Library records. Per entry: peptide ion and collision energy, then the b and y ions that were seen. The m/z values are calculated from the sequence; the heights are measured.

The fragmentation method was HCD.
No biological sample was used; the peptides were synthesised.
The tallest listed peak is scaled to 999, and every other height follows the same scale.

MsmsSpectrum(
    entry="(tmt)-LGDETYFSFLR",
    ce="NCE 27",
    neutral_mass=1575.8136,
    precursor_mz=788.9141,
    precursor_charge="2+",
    mz_array=np.array([175.119,288.203,343.254,400.276,435.271,515.303,522.303,644.345,669.372,745.393,832.435,908.456,933.483,1055.525,1062.526,1142.557,1234.574,1289.625,1402.709]),
    intensity_array=np.array([460,40,370,60,50,999,40,160,40,110,50,130,100,70,440,80,200,80,110]),
    assignment=["y1","y2","b1","b2","y3","b3","y4","b4","y5","b5","y6","b6","y7","b7","y8","b8","y10","b9","b10"]
)

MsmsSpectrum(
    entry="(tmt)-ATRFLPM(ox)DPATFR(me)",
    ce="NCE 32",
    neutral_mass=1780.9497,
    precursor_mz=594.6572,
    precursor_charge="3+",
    mz_array=np.array([189.135,279.682,301.207,303.174,336.203,353.216,409.758,437.251,458.284,482.731,531.802,589.315,605.341,673.360,720.367,723.884,797.418,818.509,964.456]),
    intensity_array=np.array([230,80,10,40,30,50,80,20,20,130,30,879,999,50,50,60,30,10,40]),
    assignment=["y1","b3^2","b1","y5^2","y2","b4^2","b5^2","y3","b6^2","y8^2","b7^2","b8^2","y5","b10^2","y6","b11^2","b12^2","b5","y8"]
)

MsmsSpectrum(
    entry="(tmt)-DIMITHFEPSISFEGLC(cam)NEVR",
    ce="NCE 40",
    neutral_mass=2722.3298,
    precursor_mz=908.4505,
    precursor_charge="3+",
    mz_array=np.array([175.119,274.187,345.197,403.230,458.281,470.760,544.294,589.322,608.815,657.342,677.304,702.406,803.453,847.409,940.512,976.452,1123.520,1210.552,1323.636,1410.668,1507.721]),
    intensity_array=np.array([470,190,539,50,509,320,90,979,170,60,50,729,999,300,110,80,90,230,60,70,260]),
    assignment=["y1","y2","b1","y3","b2","b6^2","b7^2","b3","b8^2","b9^2","y5","b4","b5","y7","b6","y8","y9","y10","y11","y12","y13"]
)

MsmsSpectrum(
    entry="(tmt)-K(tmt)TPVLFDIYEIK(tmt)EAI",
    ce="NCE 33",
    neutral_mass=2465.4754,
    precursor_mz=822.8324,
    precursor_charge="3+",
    mz_array=np.array([132.102,294.218,344.742,442.802,499.344,547.818,572.878,587.428,630.392,686.934,688.476,689.440,768.466,802.524,832.987,884.597,889.529,931.566,997.681,1068.158,1094.630,1144.749,1207.714,1259.776,1322.740,1372.860,1469.809,1582.893]),
    intensity_array=np.array([20,30,50,160,260,20,190,20,999,490,20,180,210,180,330,30,60,150,40,20,210,20,100,50,80,20,60,20]),
    assignment=["y1","b1^2","b2^2","b4^2","b5^2","y7^2","b6^2","b1","b7^2","b8^2","b2","y4","b9^2","y5","b10^2","b4","b11^2","y6","b5","b12^2","y7","b6","y8","b7","y9","b8","y10","y11"]
)

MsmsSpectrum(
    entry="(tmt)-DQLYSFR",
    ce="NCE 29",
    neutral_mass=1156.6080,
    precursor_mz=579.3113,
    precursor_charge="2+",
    mz_array=np.array([175.119,322.187,345.197,409.219,473.256,572.283,586.340,685.367,749.403,813.425,836.435,983.504]),
    intensity_array=np.array([999,100,739,110,330,130,679,110,410,460,420,130]),
    assignment=["y1","y2","b1","y3","b2","y4","b3","y5","b4","y6","b5","b6"]
)

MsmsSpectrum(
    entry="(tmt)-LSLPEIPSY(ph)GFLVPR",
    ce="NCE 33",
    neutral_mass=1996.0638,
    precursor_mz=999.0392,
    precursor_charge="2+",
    mz_array=np.array([175.119,272.172,343.254,371.240,430.286,484.324,543.370,558.268,631.393,640.423,688.414,727.858,769.466,882.550,931.444,979.603,1018.476,1066.635,1115.529,1228.613,1454.708,1513.754,1567.792,1626.838,1654.824,1725.907]),
    intensity_array=np.array([70,649,440,150,659,50,999,20,20,20,30,20,330,470,10,10,20,10,430,130,539,10,40,30,120,60]),
    assignment=["y1","y2","b1","y3","b2","y4","b3","y9^2","y5","b4","y6","y12^2","b5","b6","y7","b7","y8","b8","y9","y10","y12","b11","y13","b12","y14","b13"]
)

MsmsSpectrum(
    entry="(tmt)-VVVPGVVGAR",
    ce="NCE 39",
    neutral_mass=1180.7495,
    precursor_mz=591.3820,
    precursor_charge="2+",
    mz_array=np.array([175.119,246.156,303.178,328.198,329.239,402.246,428.307,501.314,527.375,558.336,624.428,655.389,681.450,754.457,780.518,853.525,879.586,936.608,1007.645]),
    intensity_array=np.array([599,40,90,20,979,60,999,20,989,40,10,899,370,350,360,709,90,60,80]),
    assignment=["y1","y2","y3","y7^2","b1","y4","b2","y5","b3","y6","b4","y7","b5","y8","b6","y9","b7","b8","b9"]
)

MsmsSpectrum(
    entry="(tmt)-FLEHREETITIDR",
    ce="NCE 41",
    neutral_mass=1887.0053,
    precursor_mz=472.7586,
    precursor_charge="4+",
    mz_array=np.array([175.119,290.146,304.847,347.861,377.239,378.716,390.875,403.230,456.766,490.323,504.278,521.288,585.809,617.362,619.365,636.333,756.424]),
    intensity_array=np.array([969,380,60,30,430,90,100,519,170,320,999,170,779,40,430,180,80]),
    assignment=["y1","y2","b5^3","b6^3","b1","b4^2","b7^3","y3","b5^2","b2","y4","b6^2","b7^2","y5","b3","b8^2","b4"]
)

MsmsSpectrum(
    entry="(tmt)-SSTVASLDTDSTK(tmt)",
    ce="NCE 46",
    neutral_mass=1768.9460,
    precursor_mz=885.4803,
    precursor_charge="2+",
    mz_array=np.array([317.202,376.276,404.234,505.282,564.355,604.350,675.387,679.382,762.419,780.430,875.504,895.457,990.531,1008.541,1095.573,1166.610,1206.605]),
    intensity_array=np.array([480,330,579,999,360,480,330,50,160,80,10,30,60,10,10,10,20]),
    assignment=["b1","y1","b2","b3","y3","b4","b5","y4","b6","y5","b7","y6","b8","y7","y8","y9","b10"]
)

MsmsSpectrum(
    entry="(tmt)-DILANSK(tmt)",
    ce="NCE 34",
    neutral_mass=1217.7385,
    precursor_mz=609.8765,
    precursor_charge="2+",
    mz_array=np.array([345.197,376.276,458.281,463.308,571.365,577.351,642.402,648.388,756.445,761.472,874.556]),
    intensity_array=np.array([999,729,649,290,539,430,340,679,150,500,350]),
    assignment=["b1","y1","b2","y2","b3","y3","b4","y4","b5","y5","y6"]
)

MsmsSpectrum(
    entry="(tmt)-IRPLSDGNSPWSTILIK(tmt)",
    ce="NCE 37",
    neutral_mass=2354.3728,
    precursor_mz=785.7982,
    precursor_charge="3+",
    mz_array=np.array([343.254,376.276,398.766,456.279,484.790,489.360,499.355,541.811,585.327,593.873,602.444,633.854,715.528,726.893,770.409,796.524,816.576,820.933,877.475,903.608,911.551,934.017,968.573,990.559,1082.616,1089.687,1169.648,1186.740,1444.836,1452.780,1539.812,1640.859]),
    intensity_array=np.array([40,739,10,460,30,789,60,190,450,20,999,270,320,300,240,10,270,180,90,360,150,50,30,10,120,90,210,60,20,20,10,10]),
    assignment=["b1","y1","b5^2","b6^2","b7^2","y2","b2","b8^2","b9^2","y8^2","y3","b10^2","y4","b11^2","b12^2","b5","y5","b13^2","b14^2","y6","b6","b15^2","b7","b16^2","b8","y7","b9","y8","y11","b11","b12","b13"]
)

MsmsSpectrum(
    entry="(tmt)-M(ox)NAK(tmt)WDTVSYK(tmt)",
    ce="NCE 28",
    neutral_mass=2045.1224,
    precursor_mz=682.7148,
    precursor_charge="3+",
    mz_array=np.array([610.829,626.371,710.887,826.487]),
    intensity_array=np.array([999,285,143,428]),
    assignment=["b6^2","y3","b8^2","y5"]
)

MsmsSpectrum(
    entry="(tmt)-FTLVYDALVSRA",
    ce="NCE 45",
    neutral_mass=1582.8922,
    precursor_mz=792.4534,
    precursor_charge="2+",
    mz_array=np.array([246.156,333.188,377.239,432.257,478.286,545.341,591.370,616.378,690.439,731.405,853.502,894.468,968.529,993.536,1039.566,1106.620,1152.650,1207.668]),
    intensity_array=np.array([90,150,549,80,689,689,799,999,769,80,90,100,719,70,210,60,30,70]),
    assignment=["y2","y3","b1","y4","b2","y5","b3","y6","b4","y7","b5","y8","b6","y9","b7","y10","b8","y11"]
)

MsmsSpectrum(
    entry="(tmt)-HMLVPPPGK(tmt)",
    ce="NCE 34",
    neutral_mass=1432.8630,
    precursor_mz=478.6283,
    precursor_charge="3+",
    mz_array=np.array([249.638,265.679,306.180,314.205,355.715,362.731,367.229,376.276,404.241,433.297,498.270,530.350,611.354,627.403,710.422,724.456]),
    intensity_array=np.array([40,390,100,999,70,549,230,190,30,150,460,839,669,380,480,110]),
    assignment=["b2^2","y3^2","b3^2","y4^2","b4^2","y5^2","b1","y1","b5^2","y2","b2","y3","b3","y4","b4","y5"]
)